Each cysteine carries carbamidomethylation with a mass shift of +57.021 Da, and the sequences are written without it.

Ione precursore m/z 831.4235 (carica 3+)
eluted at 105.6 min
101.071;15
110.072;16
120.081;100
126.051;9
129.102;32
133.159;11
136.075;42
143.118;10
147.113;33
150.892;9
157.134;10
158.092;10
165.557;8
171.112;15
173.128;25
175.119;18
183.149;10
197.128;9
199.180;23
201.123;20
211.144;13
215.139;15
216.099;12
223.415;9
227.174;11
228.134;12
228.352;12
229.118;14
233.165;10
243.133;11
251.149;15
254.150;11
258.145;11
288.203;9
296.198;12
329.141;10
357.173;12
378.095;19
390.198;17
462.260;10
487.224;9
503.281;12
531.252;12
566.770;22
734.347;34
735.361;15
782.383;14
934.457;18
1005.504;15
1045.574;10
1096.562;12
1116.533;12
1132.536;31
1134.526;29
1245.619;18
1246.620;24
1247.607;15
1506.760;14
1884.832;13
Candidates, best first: {"LHADVYTFNALIEATVCAINEK": "high"}
Mods: only the fixed ones | Elemental formula: C111H174N28O35S | Theoretical neutral mass: 2491.2417 Da | Precursor error: +2.8 ppm | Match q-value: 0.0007 | Source protein: Small ribosomal subunit protein mS39 (PTCD3, Q96EY7) | Position in protein: 287-308 | Taxon: Homo sapiens | Observed mass: 2491.249 Da | Order not fixed by the main ion series: L1-H2, A3-N9, T15-V16, C17-A18, N20-E21
Peaks accounted for: imm(H) 110.072; imm(F) 120.081; y1-H2O 129.102; imm(Y) 136.075; y1 147.113; int. TV-CO 173.128; int. LI-CO 199.180; int. TV 201.123; int. IE-CO 215.139; int. LI 227.174; int. IN 228.134; int. IE 243.133; b2 251.149; y2-H2O 258.145; int. INE 357.173; y3 390.198; y4 503.281; b9++ 531.252; b10++ 566.770; y6 734.347; b13-H2O++ 735.361; b7-H2O 782.383; y8 934.457; y9 1005.504; y10-H2O 1116.533; b10 1132.536; y10 1134.526; b11 1245.619; prec++ 1246.620; y11 1247.607

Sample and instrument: Sample source (organism): Homo sapiens. The sample: strain: VCaP; material: prostate cancer cell line. Digestion enzyme: trypsin. Mass spectrometer: Q Exactive Plus. Fragmentation method: HCD.